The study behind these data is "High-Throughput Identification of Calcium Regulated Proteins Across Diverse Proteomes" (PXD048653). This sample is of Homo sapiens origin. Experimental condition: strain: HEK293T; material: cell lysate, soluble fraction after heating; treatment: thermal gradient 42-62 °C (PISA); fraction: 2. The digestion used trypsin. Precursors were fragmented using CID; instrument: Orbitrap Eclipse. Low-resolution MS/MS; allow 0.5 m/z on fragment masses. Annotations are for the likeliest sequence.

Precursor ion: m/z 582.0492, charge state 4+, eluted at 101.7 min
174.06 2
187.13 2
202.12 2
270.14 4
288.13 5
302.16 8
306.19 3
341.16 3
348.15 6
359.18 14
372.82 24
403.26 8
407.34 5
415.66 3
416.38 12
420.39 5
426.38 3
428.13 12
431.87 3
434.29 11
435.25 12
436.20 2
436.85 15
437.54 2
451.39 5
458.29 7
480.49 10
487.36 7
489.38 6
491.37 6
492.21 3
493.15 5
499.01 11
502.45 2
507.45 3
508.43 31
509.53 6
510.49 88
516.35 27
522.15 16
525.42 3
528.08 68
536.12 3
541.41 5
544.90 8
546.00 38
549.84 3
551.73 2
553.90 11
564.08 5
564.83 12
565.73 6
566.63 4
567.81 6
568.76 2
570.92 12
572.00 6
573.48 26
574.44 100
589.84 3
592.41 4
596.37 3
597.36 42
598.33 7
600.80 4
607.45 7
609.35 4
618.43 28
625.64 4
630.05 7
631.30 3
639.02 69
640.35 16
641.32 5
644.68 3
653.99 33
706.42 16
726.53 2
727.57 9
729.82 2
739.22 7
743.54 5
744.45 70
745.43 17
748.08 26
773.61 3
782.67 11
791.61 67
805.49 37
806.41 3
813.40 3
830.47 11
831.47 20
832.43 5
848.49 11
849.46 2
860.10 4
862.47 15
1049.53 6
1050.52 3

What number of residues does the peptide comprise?
Its length is 14 residues.

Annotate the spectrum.
y1 +K[TMTpro] 451.39
y2 +G 508.43
y3 +V 607.45
y5^2 +QH 436.85
y6^2 +F 510.49
y7^2 +A 546.00
y8^2 +G 574.44
y9^2 +E 639.02
y10^2 +W[Dioxidation] 748.08
y10^3 499.01
y11^3 +S 528.08
b1 +[TMTpro]-E 434.29
b2 +Y 597.36
b4 +FS 831.47
b4^2 416.38
b5 +W[Dioxidation] 1049.53
b7^2 +EG 618.43
b8^2 +A 653.99
b9^2 +F 727.57
y2-NH3 491.37
b4-H2O 813.40
y4^2 or b3^2 372.82
b3 or y4 744.45
y11-H2O^2 or b10-H2O^2 782.67
y11^2 or b10^2 791.61
y2 M+1 509.53
b2 M+1 598.33
b4 M+1 832.43
b5 M+1 1050.52

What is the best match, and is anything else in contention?
* [TMTpro]-EYFSW[Dioxidation]EGAFQHVGK[TMTpro] [90%]

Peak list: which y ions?
y1, y2, y3, y5, y6, y7, y8, y9, y10 and y11.

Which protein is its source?
Elongation factor 1-gamma (EEF1G, P26641), residues 415 to 428.

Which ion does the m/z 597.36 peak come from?
The peak at m/z 597.36 is the ion b2, which here means the first 2 residues (EY), charge 1+.